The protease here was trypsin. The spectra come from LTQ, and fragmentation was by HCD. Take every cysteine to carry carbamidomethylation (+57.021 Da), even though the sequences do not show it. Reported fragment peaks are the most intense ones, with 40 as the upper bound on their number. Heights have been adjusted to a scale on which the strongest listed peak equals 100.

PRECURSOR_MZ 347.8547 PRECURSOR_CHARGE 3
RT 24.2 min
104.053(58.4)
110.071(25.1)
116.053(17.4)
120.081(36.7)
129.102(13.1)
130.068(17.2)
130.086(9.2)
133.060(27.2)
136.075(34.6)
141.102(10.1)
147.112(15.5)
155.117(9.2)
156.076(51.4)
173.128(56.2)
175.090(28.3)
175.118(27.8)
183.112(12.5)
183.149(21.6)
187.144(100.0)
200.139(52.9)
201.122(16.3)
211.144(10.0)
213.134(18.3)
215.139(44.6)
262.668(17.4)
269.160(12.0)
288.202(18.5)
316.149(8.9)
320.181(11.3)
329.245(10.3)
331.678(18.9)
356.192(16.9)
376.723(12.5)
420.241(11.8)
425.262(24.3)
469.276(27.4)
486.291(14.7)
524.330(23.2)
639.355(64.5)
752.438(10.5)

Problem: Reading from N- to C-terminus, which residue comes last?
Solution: R = arginine.

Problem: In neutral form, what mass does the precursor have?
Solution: Subtract 1.00728 from the m/z and multiply the result by 3: 1040.542 Da.

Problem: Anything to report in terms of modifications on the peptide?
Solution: None.

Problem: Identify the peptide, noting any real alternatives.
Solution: MASIDVHLR [99%]

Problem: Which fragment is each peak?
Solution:
y1	175.12
y2	288.20
y3	425.26
y3++	213.13
y4	524.33
y4++	262.67
y5	639.36
y5++	320.18
y6	752.44
y6++	376.72
y7++	420.24
a2	175.09
int SID	316.15
imm M	104.05
imm H	110.07

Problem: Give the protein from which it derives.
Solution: Phosphoenolpyruvate carboxylase 1 (PPC1, Q9MAH0), residues 9 to 17; the same sequence is also encoded elsewhere (other genes: 1).

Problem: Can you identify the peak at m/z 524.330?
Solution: m/z 524.330 is identified as y4, representing the last 4 residues (VHLR), charge 1+.

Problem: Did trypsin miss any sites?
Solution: None present.

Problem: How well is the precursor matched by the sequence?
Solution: Error in ppm: -1.4 (calculated m/z 347.8552).